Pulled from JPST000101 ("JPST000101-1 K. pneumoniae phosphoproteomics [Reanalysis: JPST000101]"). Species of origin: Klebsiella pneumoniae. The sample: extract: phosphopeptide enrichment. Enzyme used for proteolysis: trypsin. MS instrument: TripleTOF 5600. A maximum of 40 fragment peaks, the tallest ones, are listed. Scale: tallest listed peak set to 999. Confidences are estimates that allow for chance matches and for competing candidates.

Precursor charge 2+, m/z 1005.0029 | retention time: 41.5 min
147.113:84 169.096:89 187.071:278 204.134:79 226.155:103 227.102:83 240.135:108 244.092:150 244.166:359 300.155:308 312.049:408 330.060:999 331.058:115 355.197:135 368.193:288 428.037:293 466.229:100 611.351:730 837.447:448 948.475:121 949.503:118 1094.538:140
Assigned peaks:
| m/z | ion |
|---|---|
| 147.113 | y1+ +K |
| 244.166 | y2+ +P |
| 611.351 | y6+ |
| 837.447 | y8+ +PE |
| 1094.538 | y10+ +EQ |
| 187.071 | b2+ +GE |
| 300.155 | b3+ +I |
| 226.155 | y2-H2O+ |
| 355.197 | y3-NH3+ |
| 948.475 | y9-NH3+ |
| 169.096 | int. PA |
| 227.102 | int. PE |
| 240.135 | int. PAA |
| 368.193 | int. PAAQ |
| 466.229 | int. PEPAA |
Peptide candidates:
1. GEILGGM[Oxidation]AAVEQPEPAAQPK	90%
Theoretical neutral mass: 2007.9935 Da | Intensity explained: 61% | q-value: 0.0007 | Protein: Small ribosomal subunit protein uS3 (rpsC, A6TEW6) | Location: 205-224